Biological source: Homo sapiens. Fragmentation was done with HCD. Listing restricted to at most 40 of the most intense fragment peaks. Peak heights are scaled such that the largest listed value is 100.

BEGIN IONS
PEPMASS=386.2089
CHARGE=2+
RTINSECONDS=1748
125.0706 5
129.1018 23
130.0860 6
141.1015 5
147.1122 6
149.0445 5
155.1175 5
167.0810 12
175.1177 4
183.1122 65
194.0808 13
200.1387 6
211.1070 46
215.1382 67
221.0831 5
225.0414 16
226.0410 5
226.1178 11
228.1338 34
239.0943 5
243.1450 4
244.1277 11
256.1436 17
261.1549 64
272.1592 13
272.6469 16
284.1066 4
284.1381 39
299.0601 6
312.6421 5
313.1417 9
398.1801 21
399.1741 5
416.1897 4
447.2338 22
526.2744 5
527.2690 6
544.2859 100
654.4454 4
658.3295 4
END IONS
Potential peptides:
1. LNPWNK: very strong
Modifications: none
Calculated monoisotopic mass: 770.4075 Da
Error: -5.5 ppm
Cleavages seen: 5 of 5
Source protein: 4-hydroxyphenylpyruvate dioxygenase (HPD, P32754)
Residues: 75-80
Order taken from the database: none
Peak identities: {"y1-H2O": 129.10, "y1-NH3": 130.09, "y1": 147.11, "a2": 200.14, "b2-NH3": 211.11, "b2": 228.13, "y2-H2O": 243.15, "y2-NH3": 244.13, "internal PW-CO": 256.14, "y2": 261.15, "y4++": 272.65, "internal PW": 284.14, "internal NPW": 398.18, "y3": 447.23, "y4-H2O": 526.27, "y4": 544.29, "y5": 658.33}